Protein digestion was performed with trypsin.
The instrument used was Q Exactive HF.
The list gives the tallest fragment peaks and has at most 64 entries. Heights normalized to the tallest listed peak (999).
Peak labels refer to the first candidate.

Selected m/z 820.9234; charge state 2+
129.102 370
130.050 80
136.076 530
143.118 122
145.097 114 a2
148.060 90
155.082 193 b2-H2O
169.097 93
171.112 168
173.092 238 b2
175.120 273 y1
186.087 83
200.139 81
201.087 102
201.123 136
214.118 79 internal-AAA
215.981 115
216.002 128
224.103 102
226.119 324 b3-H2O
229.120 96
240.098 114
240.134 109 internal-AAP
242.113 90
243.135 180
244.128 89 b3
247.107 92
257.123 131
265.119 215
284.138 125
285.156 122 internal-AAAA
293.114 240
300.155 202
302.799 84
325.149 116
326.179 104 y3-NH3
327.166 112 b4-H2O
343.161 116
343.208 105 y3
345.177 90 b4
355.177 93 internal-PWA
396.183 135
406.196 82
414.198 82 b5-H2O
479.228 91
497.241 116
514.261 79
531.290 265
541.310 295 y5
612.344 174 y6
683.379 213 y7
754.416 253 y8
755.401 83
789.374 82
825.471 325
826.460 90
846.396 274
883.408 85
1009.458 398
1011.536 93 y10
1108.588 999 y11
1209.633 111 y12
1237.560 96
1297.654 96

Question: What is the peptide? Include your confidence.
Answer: ATATSTPWAAAAPTPAR
ID confidence: 99%
Likely also present: EYLEVYGEEPATSR (2+, m/z 821.88): 293.114 (b2) | 406.196 (b3) | 531.290 (y5) | 789.374 (y7) | 846.396 (y8) | 1009.458 (y9) | 1237.560 (y11)